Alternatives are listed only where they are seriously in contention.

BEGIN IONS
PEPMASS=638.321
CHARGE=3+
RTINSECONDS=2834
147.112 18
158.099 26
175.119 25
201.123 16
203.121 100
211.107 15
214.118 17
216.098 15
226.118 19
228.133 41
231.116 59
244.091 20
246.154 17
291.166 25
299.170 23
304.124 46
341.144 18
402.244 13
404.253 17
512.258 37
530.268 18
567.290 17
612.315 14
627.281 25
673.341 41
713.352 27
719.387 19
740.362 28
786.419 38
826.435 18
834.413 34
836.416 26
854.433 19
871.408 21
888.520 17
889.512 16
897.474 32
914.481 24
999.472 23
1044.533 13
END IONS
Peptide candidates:
1) RPFSQGLQQMIDHEAR [99%]
Calculated mass: 1911.9374 Da
Cleavages seen: 10 of 15
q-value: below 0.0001
Protein match: Mitochondrial inner membrane m-AAA protease component paraplegin (SPG7, A0AAA9SJL3)
Residues: 689-704
Fragment matches: y1 at 175.119 | y2 at 246.154 | y4 at 512.258 | y5 at 627.281 | y6 at 740.362 | y7 at 871.408 | y8 at 999.472 | y12(2+) at 713.352 | b6 at 673.341 | b7 at 786.419 | b8 at 914.481 | b14(2+) at 834.413 | b8-NH3 at 897.474 | internal QGL at 299.170

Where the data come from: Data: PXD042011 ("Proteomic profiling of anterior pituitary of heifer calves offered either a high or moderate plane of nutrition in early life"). The specimen is from Bos taurus. The sample: material: anterior pituitary; time: 21 weeks of age. For digestion, trypsin was used. Mass spectrometer: Q Exactive HF. Fragmentation method: HCD.